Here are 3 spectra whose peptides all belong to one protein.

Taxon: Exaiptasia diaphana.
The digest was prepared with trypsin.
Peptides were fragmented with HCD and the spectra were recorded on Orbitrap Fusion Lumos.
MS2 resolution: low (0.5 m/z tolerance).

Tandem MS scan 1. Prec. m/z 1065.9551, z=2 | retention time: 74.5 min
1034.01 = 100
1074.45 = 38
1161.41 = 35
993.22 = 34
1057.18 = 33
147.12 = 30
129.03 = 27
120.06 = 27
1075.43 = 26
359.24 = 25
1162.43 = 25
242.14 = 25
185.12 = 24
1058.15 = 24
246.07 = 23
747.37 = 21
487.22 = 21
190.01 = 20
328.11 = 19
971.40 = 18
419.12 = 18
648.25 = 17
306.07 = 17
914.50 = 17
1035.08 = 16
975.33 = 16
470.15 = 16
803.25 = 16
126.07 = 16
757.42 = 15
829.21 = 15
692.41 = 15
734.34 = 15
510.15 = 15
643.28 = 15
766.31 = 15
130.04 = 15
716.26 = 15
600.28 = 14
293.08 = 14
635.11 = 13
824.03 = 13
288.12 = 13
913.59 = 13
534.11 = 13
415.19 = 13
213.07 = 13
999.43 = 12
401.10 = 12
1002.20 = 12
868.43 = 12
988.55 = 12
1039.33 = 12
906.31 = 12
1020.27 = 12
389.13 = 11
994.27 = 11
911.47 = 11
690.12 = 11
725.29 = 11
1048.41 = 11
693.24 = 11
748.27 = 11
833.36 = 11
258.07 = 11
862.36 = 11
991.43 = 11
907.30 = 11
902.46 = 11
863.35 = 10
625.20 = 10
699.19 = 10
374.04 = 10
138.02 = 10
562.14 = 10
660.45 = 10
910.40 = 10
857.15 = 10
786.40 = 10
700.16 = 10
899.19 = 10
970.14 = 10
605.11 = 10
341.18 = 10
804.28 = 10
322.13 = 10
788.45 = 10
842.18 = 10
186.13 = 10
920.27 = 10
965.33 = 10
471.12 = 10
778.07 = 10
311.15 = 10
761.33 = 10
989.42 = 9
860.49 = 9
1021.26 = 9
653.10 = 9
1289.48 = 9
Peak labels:
- 120.06: imm F
- 129.03: y1-H2O
- 147.12: y1
- 190.01: b1
- 246.07: y2
- 341.18: y3-H2O
- 359.24: y3
- 487.22: y4
- 600.28: y5
- 725.29: y12(2+)
- 747.37: y6
- 748.27: y6 isotope
- 824.03: b6-H2O
- 842.18: b6
- 862.36: y7
- 970.14: b7
- 971.40: y16(2+)
- 993.22: b16(2+)
- 1074.45: y9
- 1075.43: y9 isotope
- 1161.41: y10
- 1162.43: y10 isotope
- 1289.48: y11
Top candidate: [Acetyl]-M[Oxidation]DC[Carbamidomethyl]C[Carbamidomethyl]GC[Carbamidomethyl]KSPDDFLQLVK [firm]

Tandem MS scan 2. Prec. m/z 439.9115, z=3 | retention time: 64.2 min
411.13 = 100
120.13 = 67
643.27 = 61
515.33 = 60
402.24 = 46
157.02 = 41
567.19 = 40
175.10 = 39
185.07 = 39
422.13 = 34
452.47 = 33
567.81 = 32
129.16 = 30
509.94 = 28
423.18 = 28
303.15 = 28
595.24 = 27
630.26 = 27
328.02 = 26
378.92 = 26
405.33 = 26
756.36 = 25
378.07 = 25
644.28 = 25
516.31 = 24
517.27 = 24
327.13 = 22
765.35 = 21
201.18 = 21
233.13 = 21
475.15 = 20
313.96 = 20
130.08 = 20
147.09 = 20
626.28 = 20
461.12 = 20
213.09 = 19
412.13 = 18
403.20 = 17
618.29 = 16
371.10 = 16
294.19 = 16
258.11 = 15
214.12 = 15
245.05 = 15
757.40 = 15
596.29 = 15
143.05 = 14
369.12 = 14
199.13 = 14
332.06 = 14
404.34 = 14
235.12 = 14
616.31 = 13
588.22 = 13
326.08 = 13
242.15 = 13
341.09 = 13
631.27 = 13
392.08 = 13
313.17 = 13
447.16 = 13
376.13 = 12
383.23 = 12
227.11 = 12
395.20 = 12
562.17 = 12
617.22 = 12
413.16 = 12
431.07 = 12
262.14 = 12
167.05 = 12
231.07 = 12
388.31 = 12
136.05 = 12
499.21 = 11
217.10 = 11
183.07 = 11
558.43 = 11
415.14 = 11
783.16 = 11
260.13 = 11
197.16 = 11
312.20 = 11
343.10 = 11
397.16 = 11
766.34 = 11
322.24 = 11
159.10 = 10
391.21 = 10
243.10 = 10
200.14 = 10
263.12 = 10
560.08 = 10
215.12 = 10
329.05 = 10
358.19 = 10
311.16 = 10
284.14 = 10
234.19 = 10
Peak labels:
- 120.13: imm F
- 157.02: a2 or y1-H2O
- 167.05: b2-H2O
- 175.10: y1
- 185.07: b2
- 303.15: y2
- 322.24: y5(2+)
- 402.24: y3
- 403.20: y3 isotope
- 411.13: y10(3+)
- 415.14: b4
- 452.47: y7(2+)
- 509.94: y8(2+)
- 515.33: y4
- 516.31: y4 isotope
- 562.17: b5
- 567.19: y9(2+)
- 643.27: y5
- 644.28: y5 isotope
Top candidate: SPDDFLQLVKR [firm]

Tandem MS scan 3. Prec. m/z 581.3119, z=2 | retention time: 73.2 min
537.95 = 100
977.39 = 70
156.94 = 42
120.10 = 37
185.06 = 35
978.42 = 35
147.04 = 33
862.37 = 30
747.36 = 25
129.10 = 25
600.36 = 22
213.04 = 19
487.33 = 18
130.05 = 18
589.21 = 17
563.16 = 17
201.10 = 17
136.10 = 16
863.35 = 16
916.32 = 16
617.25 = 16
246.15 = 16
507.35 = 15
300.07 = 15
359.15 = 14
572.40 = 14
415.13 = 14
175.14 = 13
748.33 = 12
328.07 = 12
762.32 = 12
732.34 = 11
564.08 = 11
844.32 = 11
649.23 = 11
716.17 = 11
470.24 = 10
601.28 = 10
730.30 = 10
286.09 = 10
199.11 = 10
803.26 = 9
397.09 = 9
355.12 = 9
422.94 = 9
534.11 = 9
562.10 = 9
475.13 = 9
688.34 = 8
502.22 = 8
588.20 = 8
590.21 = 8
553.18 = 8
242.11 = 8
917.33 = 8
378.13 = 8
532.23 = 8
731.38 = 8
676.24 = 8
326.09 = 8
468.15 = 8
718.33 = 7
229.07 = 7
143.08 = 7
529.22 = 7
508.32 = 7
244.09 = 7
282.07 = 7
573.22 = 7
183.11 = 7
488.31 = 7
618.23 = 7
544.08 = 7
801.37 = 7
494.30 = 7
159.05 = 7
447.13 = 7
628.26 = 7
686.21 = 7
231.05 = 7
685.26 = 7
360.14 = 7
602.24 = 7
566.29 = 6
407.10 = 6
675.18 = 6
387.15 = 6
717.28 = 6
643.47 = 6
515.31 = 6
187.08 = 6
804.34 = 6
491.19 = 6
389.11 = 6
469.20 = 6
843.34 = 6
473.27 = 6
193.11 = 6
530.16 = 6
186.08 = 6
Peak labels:
- 120.10: imm F
- 129.10: y1-H2O
- 147.04: y1
- 156.94: a2
- 185.06: b2
- 229.07: y2-NH3
- 246.15: y2
- 282.07: b3-H2O
- 300.07: b3
- 359.15: y3
- 387.15: a4
- 397.09: b4-H2O
- 415.13: b4
- 470.24: y4-NH3
- 487.33: y4
- 488.31: y4 isotope
- 534.11: a5
- 537.95: y9(2+)
- 544.08: b5-H2O
- 562.10: b5
- 572.40: precursor-H2O(2+)
- 600.36: y5
- 601.28: y5 isotope
- 675.18: b6
- 747.36: y6
- 748.33: y6 isotope
- 803.26: b7
- 804.34: b7 isotope
- 862.37: y7
- 863.35: y7 isotope
- 916.32: b8
- 917.33: b8 isotope
- 977.39: y8
- 978.42: y8 isotope
Top candidate: SPDDFLQLVK [firm]

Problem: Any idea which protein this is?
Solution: Glutamate dehydrogenase (A0A913XDK2).

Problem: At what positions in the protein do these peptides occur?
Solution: MDCCGCKSPDDFLQLVK (1-17), SPDDFLQLVK (8-17), SPDDFLQLVKR (8-18).

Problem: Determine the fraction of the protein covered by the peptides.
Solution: Residues covered: 18; residues in the protein: 450; coverage: 4%.